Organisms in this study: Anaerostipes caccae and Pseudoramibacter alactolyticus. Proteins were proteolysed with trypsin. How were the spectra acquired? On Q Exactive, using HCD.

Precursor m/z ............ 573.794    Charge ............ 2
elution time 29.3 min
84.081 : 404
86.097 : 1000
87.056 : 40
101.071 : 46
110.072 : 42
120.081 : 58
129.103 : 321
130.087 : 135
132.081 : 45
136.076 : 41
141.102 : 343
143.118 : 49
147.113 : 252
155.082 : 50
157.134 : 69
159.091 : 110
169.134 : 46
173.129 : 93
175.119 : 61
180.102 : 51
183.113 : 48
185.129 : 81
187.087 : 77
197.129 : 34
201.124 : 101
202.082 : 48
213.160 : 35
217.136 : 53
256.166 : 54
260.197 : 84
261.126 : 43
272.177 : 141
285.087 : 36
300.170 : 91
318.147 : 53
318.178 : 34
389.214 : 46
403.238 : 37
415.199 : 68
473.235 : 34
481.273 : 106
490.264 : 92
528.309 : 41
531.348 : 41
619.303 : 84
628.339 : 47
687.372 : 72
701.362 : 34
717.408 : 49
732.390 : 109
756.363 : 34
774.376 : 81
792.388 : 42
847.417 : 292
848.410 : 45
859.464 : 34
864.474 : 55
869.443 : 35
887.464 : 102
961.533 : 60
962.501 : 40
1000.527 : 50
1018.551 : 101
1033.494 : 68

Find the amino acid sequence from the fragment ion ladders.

With a charge of 2+, the precursor at m/z 573.794 amounts to 1145.573 Da as a neutral molecule.

y ions read from the C-terminal end; the starting point is water plus a proton (19.018):
y1 147.113: +128.095 = K
y3 389.214: +242.101 = maybe N + Q; order not shown
y4 490.264: +101.050 = T
y5 619.303: +129.039 = E
y6 732.390: +113.087 = L/I
y7 847.417: +115.027 = D
y8 1033.494: +186.077 = W
MH+ - last y ion: 113.09 = L/I

From the N-terminus, the b series, with one proton (1.007) as its origin:
b2 300.170: +299.163 = maybe L/I + W; order not shown
b3 415.199: +115.029 = D

So far the sequence reads LWDLET{242.101}K, with masses in place of the unread parts. L stands for leucine or isoleucine, which have the same mass.

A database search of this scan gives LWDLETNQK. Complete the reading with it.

242.101 Da is NQ, whose residues add up to 242.102.
Total: 1145.572 Da calculated, 1145.573 Da from the precursor.

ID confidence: very high
Assigned peaks:
mz,ion
84.08,immonium K-NH3
86.10,immonium L/I
87.06,immonium N
101.07,immonium Q
129.10,y1-H2O
130.09,y1-NH3
147.11,y1
159.09,immonium W
272.18,a2
300.17,b2
389.21,y3
415.20,b3
473.24,y4-NH3
490.26,y4
619.30,y5
732.39,y6
847.42,y7
1033.49,y8
Likely interfering peptide: KGPFADASLLK [z=2] - y2 260.20, y5 531.35, b8 774.38, b9 887.46, y9 961.53